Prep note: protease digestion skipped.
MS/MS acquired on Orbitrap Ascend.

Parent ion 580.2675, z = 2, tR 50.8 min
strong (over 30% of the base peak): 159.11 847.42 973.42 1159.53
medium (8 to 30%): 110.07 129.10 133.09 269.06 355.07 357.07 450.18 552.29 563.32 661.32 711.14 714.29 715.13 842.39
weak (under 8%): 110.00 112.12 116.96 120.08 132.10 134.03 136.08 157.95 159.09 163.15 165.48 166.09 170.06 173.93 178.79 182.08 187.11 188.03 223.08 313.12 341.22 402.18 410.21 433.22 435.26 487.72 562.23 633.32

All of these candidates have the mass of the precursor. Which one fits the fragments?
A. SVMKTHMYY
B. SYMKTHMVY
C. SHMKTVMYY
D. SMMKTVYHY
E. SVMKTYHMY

E, peptide SVMKTYHMY. Matched b and y ions stand at 5 for A, 1 for B, 1 for C, 1 for D and 8 for E.

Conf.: very high
Ion assignments: imm. H (110.07), imm. Y (136.08), a2 (159.11), y1 (182.08), b2 (187.11), y2 (313.12), int(TYH) (402.18), y3 (450.18), y5 (714.29), y6 (842.39), b7 (847.42), y7 (973.42), precursor (1159.53)